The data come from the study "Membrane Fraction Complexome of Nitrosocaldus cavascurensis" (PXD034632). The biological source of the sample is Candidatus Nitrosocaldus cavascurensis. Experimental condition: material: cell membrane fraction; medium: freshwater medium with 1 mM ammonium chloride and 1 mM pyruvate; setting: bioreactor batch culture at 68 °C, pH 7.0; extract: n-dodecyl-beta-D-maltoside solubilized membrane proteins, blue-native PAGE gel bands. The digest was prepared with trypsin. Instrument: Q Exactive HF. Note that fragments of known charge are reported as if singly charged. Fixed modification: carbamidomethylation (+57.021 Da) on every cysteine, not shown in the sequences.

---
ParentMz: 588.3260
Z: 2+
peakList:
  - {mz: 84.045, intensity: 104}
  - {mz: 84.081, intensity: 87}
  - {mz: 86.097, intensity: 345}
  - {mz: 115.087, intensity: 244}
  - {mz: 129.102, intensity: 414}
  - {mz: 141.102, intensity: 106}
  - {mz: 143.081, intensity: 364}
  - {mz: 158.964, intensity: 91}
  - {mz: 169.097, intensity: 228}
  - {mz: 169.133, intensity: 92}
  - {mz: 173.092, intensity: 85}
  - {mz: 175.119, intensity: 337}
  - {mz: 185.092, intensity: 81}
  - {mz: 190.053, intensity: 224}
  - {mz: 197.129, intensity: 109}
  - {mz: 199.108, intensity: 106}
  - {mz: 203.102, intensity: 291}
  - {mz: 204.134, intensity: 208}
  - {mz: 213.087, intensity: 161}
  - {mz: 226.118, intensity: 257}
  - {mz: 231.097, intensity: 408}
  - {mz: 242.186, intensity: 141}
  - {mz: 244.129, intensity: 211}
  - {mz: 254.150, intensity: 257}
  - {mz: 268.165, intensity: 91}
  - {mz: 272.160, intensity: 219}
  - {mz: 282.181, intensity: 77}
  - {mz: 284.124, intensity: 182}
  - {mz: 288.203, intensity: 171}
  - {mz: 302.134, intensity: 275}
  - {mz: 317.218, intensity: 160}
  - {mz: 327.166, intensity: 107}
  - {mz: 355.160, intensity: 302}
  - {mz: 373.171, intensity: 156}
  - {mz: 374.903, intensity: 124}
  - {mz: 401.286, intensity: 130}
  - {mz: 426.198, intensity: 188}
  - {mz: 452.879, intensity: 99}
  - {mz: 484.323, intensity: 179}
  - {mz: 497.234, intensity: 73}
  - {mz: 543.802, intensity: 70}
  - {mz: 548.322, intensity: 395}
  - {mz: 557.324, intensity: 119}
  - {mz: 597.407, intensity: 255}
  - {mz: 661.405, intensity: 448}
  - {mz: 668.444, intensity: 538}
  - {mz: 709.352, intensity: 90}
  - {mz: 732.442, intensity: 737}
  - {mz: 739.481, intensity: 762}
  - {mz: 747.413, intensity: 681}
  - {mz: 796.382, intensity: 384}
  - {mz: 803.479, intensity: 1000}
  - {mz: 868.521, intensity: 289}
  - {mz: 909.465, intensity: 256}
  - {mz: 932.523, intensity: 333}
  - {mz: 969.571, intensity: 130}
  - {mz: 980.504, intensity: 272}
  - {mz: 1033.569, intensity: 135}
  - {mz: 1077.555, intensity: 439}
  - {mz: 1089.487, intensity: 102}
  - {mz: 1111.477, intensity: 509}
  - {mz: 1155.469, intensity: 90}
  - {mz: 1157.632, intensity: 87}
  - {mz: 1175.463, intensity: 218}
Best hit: AATEAAIM[Oxidation]ILR (confidence 99%)
Molecular formula: C50H90N14O16S | Precursor error: -0.5 ppm | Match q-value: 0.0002 | Source protein: Thermosome subunit (ths, A0A2K5ANY4) | Taxon: Candidatus Nitrosocaldus | Order not fixed by the main ion series: none
Identified fragments: 84.045 immonium E-H2O; 86.097 immonium L/I; 115.087 a2; 143.081 b2; 175.119 y1; 226.118 b3-H2O; 244.129 b3; 284.124 internal-ATE-H2O; 288.203 y2; 302.134 internal-ATE; 355.160 b4-H2O; 373.171 b4; 401.286 y3; 426.198 b5-H2O; 484.323 y4-CH4SO; 497.234 b6-H2O; 543.802 y10-H2O++; 548.322 y4; 597.407 y5-CH4SO; 661.405 y5; 668.444 y6-CH4SO; 732.442 y6; 739.481 y7-CH4SO; 803.479 y7; 868.521 y8-CH4SO; 932.523 y8; 969.571 y9-CH4SO; 1033.569 y9